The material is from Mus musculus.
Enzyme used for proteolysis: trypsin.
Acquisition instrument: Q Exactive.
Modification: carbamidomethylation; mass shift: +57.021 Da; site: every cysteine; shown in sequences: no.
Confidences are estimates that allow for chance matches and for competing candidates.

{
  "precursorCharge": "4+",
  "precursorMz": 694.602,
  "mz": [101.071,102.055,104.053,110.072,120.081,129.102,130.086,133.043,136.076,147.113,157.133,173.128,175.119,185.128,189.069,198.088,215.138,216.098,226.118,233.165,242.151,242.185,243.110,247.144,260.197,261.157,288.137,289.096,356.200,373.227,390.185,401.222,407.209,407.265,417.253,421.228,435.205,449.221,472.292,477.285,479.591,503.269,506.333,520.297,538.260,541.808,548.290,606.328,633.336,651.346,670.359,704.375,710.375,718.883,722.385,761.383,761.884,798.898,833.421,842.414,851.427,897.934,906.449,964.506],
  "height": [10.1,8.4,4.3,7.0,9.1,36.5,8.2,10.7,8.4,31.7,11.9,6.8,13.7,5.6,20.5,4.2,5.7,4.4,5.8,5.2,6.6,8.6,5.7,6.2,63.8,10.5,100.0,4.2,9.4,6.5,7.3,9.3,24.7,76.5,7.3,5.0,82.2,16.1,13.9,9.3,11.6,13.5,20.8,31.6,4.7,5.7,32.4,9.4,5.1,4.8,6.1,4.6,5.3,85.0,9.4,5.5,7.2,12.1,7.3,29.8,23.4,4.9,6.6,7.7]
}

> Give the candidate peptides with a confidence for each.
ELAHSLAELQSCPQEEGPGGRGLALR
Chance of being right: 0.99

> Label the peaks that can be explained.
101.071 immonium Q; 102.055 a(1); 110.072 immonium H; 133.043 immonium C(cam); 175.119 y(1); 215.138 a(2); 226.118 b(4)^2; 242.151 GLA internal; 477.285 y(10)^2; 479.591 y(14)^3; 538.260 b(5); 541.808 y(11)^2; 606.328 y(12)^2; 633.336 b(6)-H2O; 651.346 b(6); 670.359 y(13)^2; 704.375 b(7)-H2O; 710.375 y(14)-NH3^2; 718.883 y(14)^2; 722.385 b(7); 798.898 y(15)^2; 833.421 b(8)-H2O; 842.414 y(16)^2; 851.427 b(8); 897.934 y(17)-NH3^2; 906.449 y(17)^2; 964.506 b(9)

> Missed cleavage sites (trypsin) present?
1; cleavage was missed after R21.

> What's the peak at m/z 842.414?
m/z 842.414 represents y(16)^2, namely the last 16 residues (SCPQEEGPGGRGLALR), charge 2+.